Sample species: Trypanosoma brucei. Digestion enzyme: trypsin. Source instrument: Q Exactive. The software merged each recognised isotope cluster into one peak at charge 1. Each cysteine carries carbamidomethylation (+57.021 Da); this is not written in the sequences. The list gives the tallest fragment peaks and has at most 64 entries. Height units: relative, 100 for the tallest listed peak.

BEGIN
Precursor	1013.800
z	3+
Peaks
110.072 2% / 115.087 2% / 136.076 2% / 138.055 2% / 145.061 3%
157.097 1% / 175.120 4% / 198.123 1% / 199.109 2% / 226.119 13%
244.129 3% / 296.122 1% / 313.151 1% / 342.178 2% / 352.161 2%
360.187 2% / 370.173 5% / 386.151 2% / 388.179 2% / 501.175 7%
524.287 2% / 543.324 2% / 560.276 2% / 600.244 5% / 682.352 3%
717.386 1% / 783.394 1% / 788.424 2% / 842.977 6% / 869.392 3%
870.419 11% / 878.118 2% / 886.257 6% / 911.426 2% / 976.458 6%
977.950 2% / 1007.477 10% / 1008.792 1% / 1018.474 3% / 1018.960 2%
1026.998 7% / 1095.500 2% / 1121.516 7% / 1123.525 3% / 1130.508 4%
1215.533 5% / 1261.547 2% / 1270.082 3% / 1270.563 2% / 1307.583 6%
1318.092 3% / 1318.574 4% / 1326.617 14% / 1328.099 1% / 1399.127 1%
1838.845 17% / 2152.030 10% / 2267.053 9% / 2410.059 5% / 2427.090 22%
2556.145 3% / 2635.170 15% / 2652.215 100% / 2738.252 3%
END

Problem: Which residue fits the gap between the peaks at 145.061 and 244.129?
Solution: With a residue mass of 99.068, valine (V) matches the gap of 99.068.

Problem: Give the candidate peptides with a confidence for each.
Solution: SGVGSPQCDVTLTTNNTWNHSTSAFTTR
Certainty: 99%
Other possibilities: none found

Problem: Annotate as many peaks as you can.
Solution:
| m/z | ion |
|---|---|
| 110.072 | immonium H |
| 145.061 | b2 |
| 157.097 | int. GV |
| 175.120 | y1 |
| 226.119 | b3-18 |
| 244.129 | b3 |
| 313.151 | int. SPQ |
| 360.187 | y3-17 |
| 370.173 | b5-18 |
| 386.151 | int. PQC |
| 388.179 | b5 |
| 501.175 | int. PQCD |
| 524.287 | y4 |
| 600.244 | int. PQCDV |
| 682.352 | y6 |
| 783.394 | y7 |
| 869.392 | y15^2+ |
| 870.419 | y8 |
| 911.426 | y16-17^2+ |
| 976.458 | y17^2+ |
| 1007.477 | y9 |
| 1018.474 | y18-17^2+ |
| 1026.998 | y18^2+ |
| 1121.516 | y10 |
| 1318.092 | y23-17^2+ |
| 1326.617 | y23^2+ |
| 1838.845 | y16 |
| 2152.030 | y19 |
| 2267.053 | y20 |
| 2410.059 | y21-17 |
| 2427.090 | y21 |
| 2635.170 | y23-17 |
| 2652.215 | y23 |

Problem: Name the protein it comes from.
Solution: Uncharacterized protein (Tb10.61.1480, Q388A5), residues 83 to 110.

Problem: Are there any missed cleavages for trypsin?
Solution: None were missed.

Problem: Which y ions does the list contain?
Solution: y1, y4, y6, y7, y8, y9, y10, y15, y16, y17, y18, y19, y20, y21 and y23.